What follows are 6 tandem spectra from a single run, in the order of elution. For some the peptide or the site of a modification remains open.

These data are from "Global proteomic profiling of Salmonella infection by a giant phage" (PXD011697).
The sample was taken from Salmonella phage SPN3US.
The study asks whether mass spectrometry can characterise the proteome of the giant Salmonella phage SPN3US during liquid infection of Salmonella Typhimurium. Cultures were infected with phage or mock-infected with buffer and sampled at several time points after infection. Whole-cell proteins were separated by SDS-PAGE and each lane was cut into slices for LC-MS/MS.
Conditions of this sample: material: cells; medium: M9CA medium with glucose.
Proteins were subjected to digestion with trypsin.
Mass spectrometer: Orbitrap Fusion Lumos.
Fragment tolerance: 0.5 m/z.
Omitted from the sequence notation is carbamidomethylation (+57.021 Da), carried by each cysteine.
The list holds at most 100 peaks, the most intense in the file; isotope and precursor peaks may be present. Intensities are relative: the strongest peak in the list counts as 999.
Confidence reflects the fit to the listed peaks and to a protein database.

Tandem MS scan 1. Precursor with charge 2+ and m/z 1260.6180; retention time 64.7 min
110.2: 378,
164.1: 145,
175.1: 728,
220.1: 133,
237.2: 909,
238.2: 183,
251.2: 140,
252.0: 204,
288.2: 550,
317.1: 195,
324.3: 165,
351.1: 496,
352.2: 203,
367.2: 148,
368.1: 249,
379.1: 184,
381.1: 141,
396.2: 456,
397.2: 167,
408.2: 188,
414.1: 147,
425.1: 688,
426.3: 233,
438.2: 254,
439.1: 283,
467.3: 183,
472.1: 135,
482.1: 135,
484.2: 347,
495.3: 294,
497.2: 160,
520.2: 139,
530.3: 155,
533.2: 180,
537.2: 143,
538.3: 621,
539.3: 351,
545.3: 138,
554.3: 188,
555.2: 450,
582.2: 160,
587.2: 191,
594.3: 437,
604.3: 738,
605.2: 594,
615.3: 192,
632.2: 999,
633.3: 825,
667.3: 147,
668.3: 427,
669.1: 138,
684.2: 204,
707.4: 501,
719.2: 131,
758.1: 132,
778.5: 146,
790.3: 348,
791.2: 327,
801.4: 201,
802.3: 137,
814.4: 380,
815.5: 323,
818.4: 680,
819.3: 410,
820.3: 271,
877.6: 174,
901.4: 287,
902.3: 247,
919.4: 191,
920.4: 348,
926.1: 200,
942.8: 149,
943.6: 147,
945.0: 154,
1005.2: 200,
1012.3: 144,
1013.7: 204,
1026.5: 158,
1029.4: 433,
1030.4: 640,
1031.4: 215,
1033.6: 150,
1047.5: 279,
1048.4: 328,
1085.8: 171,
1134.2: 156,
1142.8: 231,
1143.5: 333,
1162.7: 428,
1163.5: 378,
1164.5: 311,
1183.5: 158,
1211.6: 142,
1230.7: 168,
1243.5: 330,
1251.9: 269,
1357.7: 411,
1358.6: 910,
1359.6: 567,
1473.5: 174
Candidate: VHNSGHWTQN[Deamidated]GASISQFELHLR at M+1 (prob. 0.80); else VHNSGHWTQNGASISQ[Deamidated]FELHLR at M+1 (prob. 0.10)
Fragment ions under the best match:
ion	m/z
immonium H	110.2
y1	175.1
b2	237.2
y2	288.2
b3	351.1
y3-NH3	408.2
y3	425.1
y3 iso1	426.3
b4	438.2
a5	467.3
b5	495.3
y4	538.3
a6	604.3
b6	632.2
y5	667.3
a7	790.3
b7-NH3 or y14^2	801.4
y6	814.4
b7	818.4
b7 iso1	819.3
b8-H2O	901.4
b8	919.4
y8 or b9-H2O	1029.4
b9-NH3	1030.4
b9-NH3 iso1	1031.4
b9	1047.5
y10-H2O	1211.6
y12	1357.7

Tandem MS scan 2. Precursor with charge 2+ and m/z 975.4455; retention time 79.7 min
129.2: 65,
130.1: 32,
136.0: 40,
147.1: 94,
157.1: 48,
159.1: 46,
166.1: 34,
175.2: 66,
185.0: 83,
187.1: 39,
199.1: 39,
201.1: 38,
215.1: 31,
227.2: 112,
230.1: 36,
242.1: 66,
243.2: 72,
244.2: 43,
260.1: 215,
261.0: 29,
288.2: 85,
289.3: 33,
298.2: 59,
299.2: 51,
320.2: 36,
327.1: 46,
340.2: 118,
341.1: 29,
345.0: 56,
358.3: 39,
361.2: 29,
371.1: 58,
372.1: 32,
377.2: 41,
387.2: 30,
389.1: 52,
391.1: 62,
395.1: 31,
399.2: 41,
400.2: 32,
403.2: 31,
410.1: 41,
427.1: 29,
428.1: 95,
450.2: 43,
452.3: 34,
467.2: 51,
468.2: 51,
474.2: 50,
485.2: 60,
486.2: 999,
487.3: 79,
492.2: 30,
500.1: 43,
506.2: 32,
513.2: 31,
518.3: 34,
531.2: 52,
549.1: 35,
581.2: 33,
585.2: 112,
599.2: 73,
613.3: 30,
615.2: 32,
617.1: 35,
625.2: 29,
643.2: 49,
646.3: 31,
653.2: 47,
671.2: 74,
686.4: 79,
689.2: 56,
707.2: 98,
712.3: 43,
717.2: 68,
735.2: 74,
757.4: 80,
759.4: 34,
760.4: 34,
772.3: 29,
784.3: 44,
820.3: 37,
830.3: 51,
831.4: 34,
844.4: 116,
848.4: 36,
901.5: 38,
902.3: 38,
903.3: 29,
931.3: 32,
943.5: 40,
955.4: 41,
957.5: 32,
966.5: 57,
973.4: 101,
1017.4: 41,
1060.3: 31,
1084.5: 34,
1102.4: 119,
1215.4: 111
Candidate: N[Deamidated]GGDM[Oxidation]GWLEESATVPELK (prob. 0.99)
Modified residues: deamidation on N1 and oxidation on M5 | Monoisotopic mass: 1948.8724 Da | Error: +2.1 ppm | Intensity explained: 47% | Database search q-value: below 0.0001
Fragment ions:
ion	m/z
y1	147.1
immonium W	159.1
b3	230.1
y2-H2O	242.1
y2	260.1
b4-H2O	327.1
b4	345.0
y3	389.1
b5-H2O	474.2
y4	486.2
b5	492.2
b6-H2O	531.2
b6	549.1
y5	585.2
y6	686.4
a7	707.2
b7-H2O	717.2
b7	735.2
y7	757.4
a8	820.3
b8-H2O	830.3
y8	844.4
b8	848.4
y9	973.4
y10-H2O	1084.5
y10	1102.4
y11	1215.4

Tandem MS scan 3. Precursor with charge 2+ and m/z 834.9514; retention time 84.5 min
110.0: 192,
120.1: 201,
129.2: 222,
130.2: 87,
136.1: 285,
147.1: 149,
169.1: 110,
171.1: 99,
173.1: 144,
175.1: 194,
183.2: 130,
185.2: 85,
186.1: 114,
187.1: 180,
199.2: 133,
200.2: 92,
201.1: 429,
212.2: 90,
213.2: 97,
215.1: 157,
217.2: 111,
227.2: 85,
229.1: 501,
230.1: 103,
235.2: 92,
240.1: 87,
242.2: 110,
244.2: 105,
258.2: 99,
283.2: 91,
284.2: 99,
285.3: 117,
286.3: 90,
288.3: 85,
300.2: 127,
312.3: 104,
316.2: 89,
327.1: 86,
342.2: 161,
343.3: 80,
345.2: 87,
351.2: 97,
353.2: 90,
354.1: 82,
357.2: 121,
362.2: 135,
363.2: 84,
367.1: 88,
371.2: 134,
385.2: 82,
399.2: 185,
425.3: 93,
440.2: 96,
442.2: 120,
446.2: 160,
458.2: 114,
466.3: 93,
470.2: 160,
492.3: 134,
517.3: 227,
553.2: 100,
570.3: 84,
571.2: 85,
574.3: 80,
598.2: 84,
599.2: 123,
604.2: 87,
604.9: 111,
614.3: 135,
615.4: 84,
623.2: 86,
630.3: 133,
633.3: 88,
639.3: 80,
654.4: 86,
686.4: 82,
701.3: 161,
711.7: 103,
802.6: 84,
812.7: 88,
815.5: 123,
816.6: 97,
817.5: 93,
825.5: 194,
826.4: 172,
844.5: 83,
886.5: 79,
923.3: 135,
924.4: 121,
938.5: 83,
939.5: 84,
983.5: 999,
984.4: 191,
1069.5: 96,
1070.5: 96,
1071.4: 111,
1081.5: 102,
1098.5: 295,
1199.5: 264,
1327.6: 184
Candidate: DLLGATN[Deamidated]PANALAGTLR (prob. 0.99)
Modified residues: deamidation on N7 | Monoisotopic mass: 1667.8842 Da | Error: +2.4 ppm | Intensity explained: 38% | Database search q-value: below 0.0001
Fragment ions:
ion	m/z
y1	175.1
a2	201.1
b2	229.1
y2	288.3
b3	342.2
a4 or y3-H2O	371.2
b4	399.2
a5	442.2
y4	446.2
b5	470.2
y10^2	492.3
y5	517.3
b6-H2O	553.2
b6	571.2
y6	630.3
b7	686.4
y7	701.3
y8	815.5
y9	886.5
y10	983.5
y10 iso1	984.4
y11	1098.5
y12	1199.5
y14	1327.6

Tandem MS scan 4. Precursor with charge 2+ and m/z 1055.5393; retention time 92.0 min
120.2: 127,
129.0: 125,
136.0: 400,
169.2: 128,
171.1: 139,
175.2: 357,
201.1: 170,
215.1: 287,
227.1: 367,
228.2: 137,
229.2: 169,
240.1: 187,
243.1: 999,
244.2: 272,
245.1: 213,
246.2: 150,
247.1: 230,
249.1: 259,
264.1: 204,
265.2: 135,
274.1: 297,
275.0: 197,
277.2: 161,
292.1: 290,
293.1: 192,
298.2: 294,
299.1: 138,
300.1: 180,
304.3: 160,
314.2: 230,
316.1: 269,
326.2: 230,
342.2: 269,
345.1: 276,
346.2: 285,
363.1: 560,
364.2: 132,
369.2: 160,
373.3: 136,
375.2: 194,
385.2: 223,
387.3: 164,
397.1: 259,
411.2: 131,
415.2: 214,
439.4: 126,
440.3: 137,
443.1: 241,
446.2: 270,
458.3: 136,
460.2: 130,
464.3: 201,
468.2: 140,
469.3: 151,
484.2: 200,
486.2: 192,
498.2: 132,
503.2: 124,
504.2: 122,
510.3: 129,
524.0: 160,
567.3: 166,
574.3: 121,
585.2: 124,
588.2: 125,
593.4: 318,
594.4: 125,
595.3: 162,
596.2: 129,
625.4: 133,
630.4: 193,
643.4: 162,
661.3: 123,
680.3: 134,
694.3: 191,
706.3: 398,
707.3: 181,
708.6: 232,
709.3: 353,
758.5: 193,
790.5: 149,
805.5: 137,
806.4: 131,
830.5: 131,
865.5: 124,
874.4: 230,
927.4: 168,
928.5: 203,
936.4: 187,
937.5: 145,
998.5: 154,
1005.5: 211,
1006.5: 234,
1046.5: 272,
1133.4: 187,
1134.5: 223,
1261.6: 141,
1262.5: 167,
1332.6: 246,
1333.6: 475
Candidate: QYAPMSVAQQ[Deamidated]SLVLFAAER (prob. 0.50); else QYAPMSVAQ[Deamidated]QSLVLFAAER (prob. 0.40); else QYAPMSVAQQSLVLFAAER at M+1 (prob. 0.05)
Fragment ions under the best match:
ion	m/z
immonium F	120.2
immonium Y	136.0
y1	175.2
a2	264.1
b2-H2O	274.1
b2	292.1
y2	304.3
b3-H2O	345.1
b3-NH3	346.2
b3	363.1
b3 iso1	364.2
y3	375.2
b4-NH3	443.1
y4	446.2
b4	460.2
y9^2	503.2
b5-NH3	574.3
y5	593.4
y5 iso1	594.4
b6-NH3	661.3
y6	706.3
y6 iso1	707.3
y7	805.5
y16^2	874.4
y9	1005.5
prec-H2O^2	1046.5
y10	1134.5
y11	1262.5
y12	1333.6

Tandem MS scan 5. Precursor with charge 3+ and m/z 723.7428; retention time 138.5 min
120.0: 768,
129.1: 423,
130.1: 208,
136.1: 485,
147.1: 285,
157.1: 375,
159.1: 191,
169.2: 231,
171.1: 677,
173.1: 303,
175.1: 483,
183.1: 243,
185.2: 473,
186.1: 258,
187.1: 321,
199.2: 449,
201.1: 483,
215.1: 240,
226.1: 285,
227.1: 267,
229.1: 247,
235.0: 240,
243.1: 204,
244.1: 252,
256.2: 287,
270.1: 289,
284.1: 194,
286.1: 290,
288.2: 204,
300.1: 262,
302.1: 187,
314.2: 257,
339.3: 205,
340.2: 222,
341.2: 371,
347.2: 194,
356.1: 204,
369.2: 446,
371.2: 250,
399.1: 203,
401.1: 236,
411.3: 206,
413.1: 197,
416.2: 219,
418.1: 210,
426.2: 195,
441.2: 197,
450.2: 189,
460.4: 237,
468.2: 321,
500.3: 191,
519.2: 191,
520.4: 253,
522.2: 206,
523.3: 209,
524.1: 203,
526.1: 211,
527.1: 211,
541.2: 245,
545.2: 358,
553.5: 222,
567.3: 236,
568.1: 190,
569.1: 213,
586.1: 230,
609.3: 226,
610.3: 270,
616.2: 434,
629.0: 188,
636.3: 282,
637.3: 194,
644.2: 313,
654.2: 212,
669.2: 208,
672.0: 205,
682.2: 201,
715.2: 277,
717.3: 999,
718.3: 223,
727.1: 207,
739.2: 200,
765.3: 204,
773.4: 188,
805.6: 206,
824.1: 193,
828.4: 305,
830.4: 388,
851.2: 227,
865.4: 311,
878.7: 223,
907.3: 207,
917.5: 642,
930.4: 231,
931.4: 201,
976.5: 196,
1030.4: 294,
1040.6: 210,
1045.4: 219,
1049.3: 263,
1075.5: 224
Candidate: VVGIVVDGVSDVLSLTAEQIR (prob. 0.90)
Modified residues: none | Monoisotopic mass: 2168.2052 Da | Error: +0.6 ppm | Intensity explained: 28%
Fragment ions:
ion	m/z
y1-H2O	157.1
a2	171.1
y1	175.1
b2	199.2
b3	256.2
y2-H2O	270.1
y2	288.2
b4	369.2
y3	416.2
b5-H2O	450.2
b5	468.2
y4	545.2
b6	567.3
y5	616.2
y6	717.3
y6 iso1	718.3
b15^2	727.1
y7	830.4
y8	917.5
b11	1040.6

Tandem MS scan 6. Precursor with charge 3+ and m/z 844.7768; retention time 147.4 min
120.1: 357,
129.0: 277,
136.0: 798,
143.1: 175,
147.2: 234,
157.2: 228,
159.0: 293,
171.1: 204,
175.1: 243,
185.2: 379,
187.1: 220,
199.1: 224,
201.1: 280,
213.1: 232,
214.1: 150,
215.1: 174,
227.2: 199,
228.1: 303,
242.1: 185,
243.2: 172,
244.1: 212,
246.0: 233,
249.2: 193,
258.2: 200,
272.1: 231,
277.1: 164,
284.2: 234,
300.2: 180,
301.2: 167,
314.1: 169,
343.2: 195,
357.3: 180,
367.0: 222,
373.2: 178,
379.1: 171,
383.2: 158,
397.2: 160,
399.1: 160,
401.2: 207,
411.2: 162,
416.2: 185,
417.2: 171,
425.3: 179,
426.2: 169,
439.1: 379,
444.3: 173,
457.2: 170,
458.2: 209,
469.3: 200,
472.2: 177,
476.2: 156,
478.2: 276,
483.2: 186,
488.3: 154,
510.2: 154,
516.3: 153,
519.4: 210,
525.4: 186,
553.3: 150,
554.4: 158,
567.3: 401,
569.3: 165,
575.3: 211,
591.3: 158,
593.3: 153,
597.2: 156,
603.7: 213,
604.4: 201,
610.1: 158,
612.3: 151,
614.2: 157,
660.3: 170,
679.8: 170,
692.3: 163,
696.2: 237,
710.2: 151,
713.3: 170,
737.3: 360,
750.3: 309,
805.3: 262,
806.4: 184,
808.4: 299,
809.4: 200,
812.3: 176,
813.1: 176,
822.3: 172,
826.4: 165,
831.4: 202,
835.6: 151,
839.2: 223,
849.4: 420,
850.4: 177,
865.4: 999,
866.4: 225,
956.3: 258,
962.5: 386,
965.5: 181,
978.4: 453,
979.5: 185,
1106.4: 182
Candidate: AVAHVGNTVISGLNGYIGAGIGAYEK at M+1 (prob. 0.90)
Modified residues: none | Monoisotopic mass: 2530.3180 Da | Intensity explained: 36%
Fragment ions:
ion	m/z
y1-H2O	129.0
immonium Y	136.0
a2	143.1
y1	147.2
b2	171.1
b3	242.1
b4	379.1
b9^2	425.3
y3	439.1
b5	478.2
y4	510.2
b11^2	525.4
y5	567.3
y14^2	713.3
y7	737.3
b8	750.3
y8	808.4
y8 iso1	809.4
b9-H2O	831.4
b9	849.4
b9 iso1	850.4
y9	865.4
y9 iso1	866.4
b10	962.5
y10	978.4
y10 iso1	979.5